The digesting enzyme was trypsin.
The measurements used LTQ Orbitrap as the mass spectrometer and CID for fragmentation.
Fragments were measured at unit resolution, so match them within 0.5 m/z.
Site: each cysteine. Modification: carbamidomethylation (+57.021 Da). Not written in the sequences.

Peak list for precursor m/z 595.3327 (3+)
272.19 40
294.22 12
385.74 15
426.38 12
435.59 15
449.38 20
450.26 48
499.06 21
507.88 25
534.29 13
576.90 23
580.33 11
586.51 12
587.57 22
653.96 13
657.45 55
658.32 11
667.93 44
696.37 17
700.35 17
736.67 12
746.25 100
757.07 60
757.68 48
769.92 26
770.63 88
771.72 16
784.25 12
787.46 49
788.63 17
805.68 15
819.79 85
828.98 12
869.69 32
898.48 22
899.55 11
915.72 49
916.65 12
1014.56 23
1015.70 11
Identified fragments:
294.22  y2 +FK
450.26  y4 +GV
587.57  y5 +H
787.46  y7 +SL
915.72  y8 +Q
1014.56  y9 +V
507.88  y9^2
757.68  y14^2
657.45  b6
770.63  b7 +L
385.74  b7^2
869.69  b8 +V
435.59  b8^2
667.93  b12^2
696.37  b13^2 +G
746.25  b14^2 +V
819.79  b15^2 +F
449.38  y8-H2O^2
805.68  y15-H2O^2
426.38  b8-H2O^2 or b4-NH3
700.35  y6 or y13^2
658.32  b6+i
771.72  b7+i
788.63  y7+i
916.65  y8+i
1015.70  y9+i
What it could be: {"RNN(deam)GTLLVQSLHGVFK": "tentative", "RN(deam)NGTLLVQSLHGVFK": "tentative"}
Positional isomers that this scan does not fully resolve.